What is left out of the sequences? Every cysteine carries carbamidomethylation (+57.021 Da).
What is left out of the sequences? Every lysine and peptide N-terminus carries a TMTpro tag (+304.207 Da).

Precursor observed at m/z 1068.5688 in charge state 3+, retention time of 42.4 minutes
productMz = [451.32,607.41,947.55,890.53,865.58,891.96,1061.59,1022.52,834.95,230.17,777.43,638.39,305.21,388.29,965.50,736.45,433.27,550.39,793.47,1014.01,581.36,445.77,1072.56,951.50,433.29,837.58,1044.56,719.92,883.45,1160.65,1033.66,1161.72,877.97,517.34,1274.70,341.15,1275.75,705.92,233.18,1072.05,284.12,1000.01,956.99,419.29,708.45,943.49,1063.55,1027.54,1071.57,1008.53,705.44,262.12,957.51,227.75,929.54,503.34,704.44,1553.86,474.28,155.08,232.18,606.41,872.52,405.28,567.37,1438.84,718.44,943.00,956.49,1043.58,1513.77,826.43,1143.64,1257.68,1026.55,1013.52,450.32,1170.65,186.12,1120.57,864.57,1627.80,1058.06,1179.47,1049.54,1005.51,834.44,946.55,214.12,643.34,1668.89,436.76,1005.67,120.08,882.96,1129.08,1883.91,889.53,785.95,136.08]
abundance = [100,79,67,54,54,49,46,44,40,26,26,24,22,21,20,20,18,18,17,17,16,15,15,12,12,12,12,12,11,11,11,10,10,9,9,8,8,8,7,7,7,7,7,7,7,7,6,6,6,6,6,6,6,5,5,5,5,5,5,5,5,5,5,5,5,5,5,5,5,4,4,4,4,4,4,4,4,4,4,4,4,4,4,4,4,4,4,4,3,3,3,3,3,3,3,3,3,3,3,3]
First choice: QKPAQNYDDNFNVNGPGEGVK - 99%
Mods: only the fixed ones
Monoisotopic mass: 3202.6829 Da
Precursor error: +0.5 ppm
Backbone bonds with an ion: 19 of 20
Source protein: DnaJ homolog subfamily C member 21 (DNAJC21, Q5F1R6)
Protein positions: 391-411
Organism: Homo sapiens
Peak identities: 451.32 is y1 | 550.39 is y2 | 607.41 is y3 | 736.45 is y4 | 793.47 is y5 | 890.53 is y6 | 445.77 is y6(2+) | 947.55 is y7 | 474.28 is y7(2+) | 1061.59 is y8 | 1160.65 is y9 | 1274.70 is y10 | 433.27 is b1 | 865.58 is b2 | 433.29 is b2(2+) | 1033.66 is b4 | 517.34 is b4(2+) | 1161.72 is b5 | 581.36 is b5(2+) | 638.39 is b6(2+) | 1438.84 is b7 | 719.92 is b7(2+) | 1553.86 is b8 | 777.43 is b8(2+) | 1668.89 is b9 | 834.95 is b9(2+) | 891.96 is b10(2+) | 965.50 is b11(2+) | 1022.52 is b12(2+) | 1072.05 is b13(2+) | 1129.08 is b14(2+) | 718.44 is y4-18 | 872.52 is y6-18 | 436.76 is y6-18(2+) | 929.54 is y7-18 | 1043.58 is y8-18 | 1044.56 is y8-17 | 1143.64 is y9-17 | 1257.68 is y10-17 | 826.43 is b9-17(2+) | 882.96 is b10-18(2+) | 956.49 is b11-18(2+) | 956.99 is b11-17(2+) | 1013.52 is b12-18(2+) | 1014.01 is b12-17(2+) | 1120.57 is b14-17(2+) | 405.28 is a1 | 837.58 is a2 | 1005.67 is a4 | 155.08 is int. GP | 186.12 is int. NV-28 | 214.12 is int. NV | 262.12 is int. NF | 284.12 is int. PGE | 341.15 is int. GPGE | 120.08 is Imm-F | 136.08 is Imm-Y | 305.21 is cleaved tag | 1072.56 is b13(2+) M+1

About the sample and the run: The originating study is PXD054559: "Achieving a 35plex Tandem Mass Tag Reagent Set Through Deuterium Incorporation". Organism: Homo sapiens. Sample conditions: material: cells. The proteins had been digested by trypsin. The experiment used HCD for fragmentation.